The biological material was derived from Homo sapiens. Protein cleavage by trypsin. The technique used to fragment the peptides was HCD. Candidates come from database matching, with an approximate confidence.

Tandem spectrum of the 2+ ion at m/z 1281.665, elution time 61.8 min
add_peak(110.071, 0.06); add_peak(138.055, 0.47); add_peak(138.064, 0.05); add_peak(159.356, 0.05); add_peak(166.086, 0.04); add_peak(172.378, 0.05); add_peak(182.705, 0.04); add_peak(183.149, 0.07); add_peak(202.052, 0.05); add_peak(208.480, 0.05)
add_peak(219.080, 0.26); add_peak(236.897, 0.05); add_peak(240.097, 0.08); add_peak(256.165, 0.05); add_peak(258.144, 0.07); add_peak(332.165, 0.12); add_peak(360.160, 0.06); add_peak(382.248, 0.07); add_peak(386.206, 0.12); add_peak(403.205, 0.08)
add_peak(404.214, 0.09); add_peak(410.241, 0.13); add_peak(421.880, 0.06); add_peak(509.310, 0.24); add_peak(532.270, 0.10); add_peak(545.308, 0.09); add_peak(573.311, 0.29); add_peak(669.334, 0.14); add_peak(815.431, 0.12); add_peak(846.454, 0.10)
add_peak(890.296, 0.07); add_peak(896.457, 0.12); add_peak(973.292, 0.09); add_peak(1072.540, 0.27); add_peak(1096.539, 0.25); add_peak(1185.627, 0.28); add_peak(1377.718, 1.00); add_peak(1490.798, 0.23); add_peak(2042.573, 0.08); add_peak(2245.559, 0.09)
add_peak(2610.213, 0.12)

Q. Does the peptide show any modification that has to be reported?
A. Yes. Modification list: oxidation on M2.

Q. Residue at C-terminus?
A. Lysine, i.e. K.

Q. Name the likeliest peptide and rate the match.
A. AM[+15.9949]LAAVLEQELPALAENLHQEQK [firm, 99%]

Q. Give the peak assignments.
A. 110.071: H immonium; 219.080: b_2; 256.165: internal LAA; 258.144: y_2-NH3; 332.165: b_3; 386.206: y_3-H2O; 403.205: b_4; 404.214: y_3; 410.241: b_5-CH4SO; 509.310: b_6-CH4SO; 532.270: y_4; 573.311: b_6; 669.334: y_5; 815.431: b_8; 896.457: y_7; 1072.540: b_10; 1096.539: y_9; 1185.627: b_11; 1377.718: y_12; 1490.798: y_13

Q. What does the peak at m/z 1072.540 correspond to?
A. The signal at m/z 1072.540 corresponds to b_10, namely the first 10 residues (AMLAAVLEQE), charge 1+.

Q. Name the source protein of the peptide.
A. Mitogen-activated protein kinase kinase kinase 6 (MAP3K6, O95382), residues 1002 to 1024.

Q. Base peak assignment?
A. The annotation at m/z 1377.718 is y_12, which stands for the last 12 residues (PALAENLHQEQK), charge 1+.